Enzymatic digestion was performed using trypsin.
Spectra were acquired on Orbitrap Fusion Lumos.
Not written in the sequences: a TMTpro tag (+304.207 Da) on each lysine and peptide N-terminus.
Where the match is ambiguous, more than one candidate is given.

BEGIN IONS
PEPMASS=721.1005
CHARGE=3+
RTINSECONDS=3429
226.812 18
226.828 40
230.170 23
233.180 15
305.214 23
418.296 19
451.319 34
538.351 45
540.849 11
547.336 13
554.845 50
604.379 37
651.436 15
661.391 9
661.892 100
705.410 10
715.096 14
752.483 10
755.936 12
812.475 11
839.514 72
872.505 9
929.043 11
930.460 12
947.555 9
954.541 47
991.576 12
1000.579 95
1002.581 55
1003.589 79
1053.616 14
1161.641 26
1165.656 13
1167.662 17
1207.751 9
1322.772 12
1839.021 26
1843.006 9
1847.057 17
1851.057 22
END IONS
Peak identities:
451.319 → y1
538.351 → y2
651.436 → y3
752.483 → y4
839.514 → y5
954.541 → y6
1053.616 → y7
872.505 → y10++
418.296 → b1
547.336 → b2
554.845 → b4++
1207.751 → b5
604.379 → b5++
1322.772 → b6
661.892 → b6++
705.410 → b7++
755.936 → b8++
812.475 → b9++
715.096 → precursor-H2O+++
305.214 → cleaved tag
Best match: LEKEVN(deam)STISK
Certainty: 99%
Error: -1.2 ppm
Explained intensity: 52%
Cleavages seen: 9 of 10
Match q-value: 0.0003
Protein's organism: Bdellovibrio bacteriovorus
Neutral mass: 2160.280 Da